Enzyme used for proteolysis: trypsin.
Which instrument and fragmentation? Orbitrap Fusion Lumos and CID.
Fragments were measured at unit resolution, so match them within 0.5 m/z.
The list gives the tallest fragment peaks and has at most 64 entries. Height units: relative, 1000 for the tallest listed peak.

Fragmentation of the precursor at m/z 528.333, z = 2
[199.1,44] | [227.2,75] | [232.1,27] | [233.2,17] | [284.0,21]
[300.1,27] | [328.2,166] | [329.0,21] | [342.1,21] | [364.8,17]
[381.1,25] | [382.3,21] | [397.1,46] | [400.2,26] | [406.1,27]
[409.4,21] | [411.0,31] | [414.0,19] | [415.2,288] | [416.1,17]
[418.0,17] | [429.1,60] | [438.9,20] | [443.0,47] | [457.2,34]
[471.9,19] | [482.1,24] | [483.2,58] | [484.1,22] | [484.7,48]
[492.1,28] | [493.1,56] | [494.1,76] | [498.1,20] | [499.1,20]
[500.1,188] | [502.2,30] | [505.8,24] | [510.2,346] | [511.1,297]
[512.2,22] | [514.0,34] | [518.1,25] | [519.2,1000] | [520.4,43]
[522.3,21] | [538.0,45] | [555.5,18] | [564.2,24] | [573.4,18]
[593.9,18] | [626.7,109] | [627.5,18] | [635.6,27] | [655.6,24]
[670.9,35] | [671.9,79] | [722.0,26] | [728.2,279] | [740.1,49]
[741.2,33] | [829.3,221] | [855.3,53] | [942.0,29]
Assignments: 199.1 -> a2; 227.2 -> b2; 300.1 -> a3; 328.2 -> b3; 415.2 -> y7^2; 500.1 -> y4-H2O; 510.2 -> a5; 518.1 -> y4; 519.2 -> p-H2O^2; 728.2 -> y6; 829.3 -> y7
Best hit: ILTPIPVFR, 90%
Modified residues: none
Elemental formula: C52H86N12O11
Theoretical neutral mass: 1054.6539 Da
Explained intensity: 57%